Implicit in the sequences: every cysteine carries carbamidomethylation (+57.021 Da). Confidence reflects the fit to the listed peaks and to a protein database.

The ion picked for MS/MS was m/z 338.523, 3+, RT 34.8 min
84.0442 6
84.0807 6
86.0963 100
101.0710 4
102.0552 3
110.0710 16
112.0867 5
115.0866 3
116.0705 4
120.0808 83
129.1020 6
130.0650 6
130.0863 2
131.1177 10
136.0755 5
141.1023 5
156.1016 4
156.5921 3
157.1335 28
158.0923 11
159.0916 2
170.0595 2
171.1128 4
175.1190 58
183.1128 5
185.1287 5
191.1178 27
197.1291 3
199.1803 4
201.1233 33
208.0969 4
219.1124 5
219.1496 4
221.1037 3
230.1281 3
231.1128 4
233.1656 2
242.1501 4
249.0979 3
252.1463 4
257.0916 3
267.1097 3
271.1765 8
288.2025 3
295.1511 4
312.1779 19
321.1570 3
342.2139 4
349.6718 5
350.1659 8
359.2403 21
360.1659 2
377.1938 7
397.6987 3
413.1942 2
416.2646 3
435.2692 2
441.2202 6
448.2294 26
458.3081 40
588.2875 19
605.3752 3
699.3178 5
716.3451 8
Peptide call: ALLQFEHR [0.99]
Modified residues: none; Molecular formula: C46H72N14O12; Bond coverage: 6 of 7; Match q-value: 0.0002; Protein's organism: Toxoplasma gondii; Precursor neutral mass: 1012.547 Da
Fragment assignments:
84.0442 6 E-H2O immonium
84.0807 6 none
86.0963 100 L/I immonium
101.0710 4 Q immonium
102.0552 3 E immonium
110.0710 16 H immonium
112.0867 5 R-NH3 immonium
115.0866 3 none
116.0705 4 none
120.0808 83 F immonium
129.1020 6 none
130.0650 6 none
130.0863 2 none
131.1177 10 none
136.0755 5 none
141.1023 5 none
156.1016 4 none
156.5921 3 y2++
157.1335 28 a2
158.0923 11 y1-NH3
159.0916 2 none
170.0595 2 none
171.1128 4 none
175.1190 58 y1
183.1128 5 none
185.1287 5 b2
191.1178 27 none
197.1291 3 none
199.1803 4 none
201.1233 33 none
208.0969 4 none
219.1124 5 none
219.1496 4 none
221.1037 3 none
230.1281 3 none
231.1128 4 none
233.1656 2 none
242.1501 4 int(LQ)
249.0979 3 int(EH-H2O)
252.1463 4 none
257.0916 3 none
267.1097 3 int(EH)
271.1765 8 none
288.2025 3 none
295.1511 4 y2-NH3
312.1779 19 y2
321.1570 3 none
342.2139 4 none
349.6718 5 y5-H2O++
350.1659 8 y5-NH3++
359.2403 21 none
360.1659 2 none
377.1938 7 none
397.6987 3 none
413.1942 2 none
416.2646 3 none
435.2692 2 none
441.2202 6 y3
448.2294 26 none
458.3081 40 none
588.2875 19 y4
605.3752 3 none
699.3178 5 y5-NH3
716.3451 8 y5

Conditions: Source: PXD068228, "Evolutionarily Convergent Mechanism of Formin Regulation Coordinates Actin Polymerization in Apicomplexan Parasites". The sample was prepared from Toxoplasma gondii ME49. Conditions of this sample: strain: ME49; extract: in-gel tryptic digest. Digestion protease: trypsin. For these measurements the instrument was Orbitrap Eclipse.